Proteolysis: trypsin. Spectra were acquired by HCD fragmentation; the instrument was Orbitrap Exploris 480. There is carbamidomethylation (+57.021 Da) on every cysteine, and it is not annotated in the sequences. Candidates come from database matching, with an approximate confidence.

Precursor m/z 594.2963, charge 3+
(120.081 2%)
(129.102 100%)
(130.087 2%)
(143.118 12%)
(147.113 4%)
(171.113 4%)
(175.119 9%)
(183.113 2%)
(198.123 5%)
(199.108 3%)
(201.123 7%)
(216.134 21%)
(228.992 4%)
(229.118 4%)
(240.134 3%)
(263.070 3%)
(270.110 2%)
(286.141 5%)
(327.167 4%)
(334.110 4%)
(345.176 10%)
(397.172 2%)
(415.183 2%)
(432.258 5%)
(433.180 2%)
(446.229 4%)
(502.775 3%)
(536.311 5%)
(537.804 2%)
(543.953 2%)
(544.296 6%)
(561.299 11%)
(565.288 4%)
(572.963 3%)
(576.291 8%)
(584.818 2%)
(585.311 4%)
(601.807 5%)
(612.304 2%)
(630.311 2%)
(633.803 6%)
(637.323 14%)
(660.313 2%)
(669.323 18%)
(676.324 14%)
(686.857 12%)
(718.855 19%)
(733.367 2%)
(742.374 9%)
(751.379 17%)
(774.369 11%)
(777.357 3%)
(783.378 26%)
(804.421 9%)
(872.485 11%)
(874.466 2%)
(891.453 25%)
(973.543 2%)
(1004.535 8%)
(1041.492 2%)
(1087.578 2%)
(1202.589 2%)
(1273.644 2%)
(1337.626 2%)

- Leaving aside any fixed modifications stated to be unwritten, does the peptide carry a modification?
  Yes. The peptide carries the following: oxidation on M7.

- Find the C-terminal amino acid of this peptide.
  Arginine, symbol R.

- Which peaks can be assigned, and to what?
  y1 at 175.12; y4 at 432.26; y5 at 561.30; y6 at 676.32; y7 at 804.42; y8 at 891.45; y8(2+) at 446.23; y9 at 1004.54; y9(2+) at 502.78; y10(2+) at 576.29; y11(2+) at 633.80; y12 at 1337.63; y12(2+) at 669.32; y13(2+) at 718.86; y14(2+) at 783.38; y15(3+) at 565.29; b2 at 216.13; b3 at 345.18; b6 at 630.31; y10-CH4SO at 1087.58; y11-CH4SO(2+) at 601.81; y12-CH4SO at 1273.64; y12-CH4SO(2+) at 637.32; y12-H2O(2+) at 660.31; y13-CH4SO(2+) at 686.86; y14-CH4SO(2+) at 751.38; y14-H2O(2+) at 774.37; b2-H2O at 198.12; b2-NH3 at 199.11; b3-H2O at 327.17; b6-H2O at 612.30; parent-CH4SO(3+) at 572.96; int. VA-CO at 143.12; int. VA at 171.11; int. IS-H2O at 183.11; int. IS at 201.12; int. EV at 229.12; int. DM[Oxidation] at 263.07; int. VAD at 286.14; int. EVAD at 415.18

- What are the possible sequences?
  SKEVADM[Oxidation]ISKDEGTVR
Chance of being right: 99%